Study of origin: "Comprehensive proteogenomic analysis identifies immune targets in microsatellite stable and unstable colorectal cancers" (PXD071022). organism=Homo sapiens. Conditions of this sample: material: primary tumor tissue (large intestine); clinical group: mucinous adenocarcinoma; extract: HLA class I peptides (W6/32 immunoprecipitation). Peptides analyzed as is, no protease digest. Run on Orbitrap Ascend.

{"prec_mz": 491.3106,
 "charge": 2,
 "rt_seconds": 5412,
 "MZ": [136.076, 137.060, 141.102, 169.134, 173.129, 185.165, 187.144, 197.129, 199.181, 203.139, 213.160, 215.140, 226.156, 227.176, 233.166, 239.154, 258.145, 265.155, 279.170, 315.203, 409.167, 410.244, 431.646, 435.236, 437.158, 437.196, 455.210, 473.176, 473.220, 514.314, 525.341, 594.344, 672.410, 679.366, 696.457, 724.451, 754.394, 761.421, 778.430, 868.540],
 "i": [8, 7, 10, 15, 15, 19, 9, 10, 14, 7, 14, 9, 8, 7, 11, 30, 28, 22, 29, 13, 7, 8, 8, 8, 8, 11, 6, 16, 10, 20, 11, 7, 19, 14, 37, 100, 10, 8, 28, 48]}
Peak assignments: y8 868.540, y6 672.410, y3 315.203, y5 525.341
Ranked matches: {"IPVFPLPKA": "90%"}
Modified residues: none
Mass error: +0.8 ppm
Matched intensity: 14%
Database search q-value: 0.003
From protein: ATP-binding cassette sub-family C member 10 (ABCC10, Q5T3U5)
Precursor neutral mass: 980.607 Da
Stretches of unproven order: P2-V3, P5-L6, P7-A9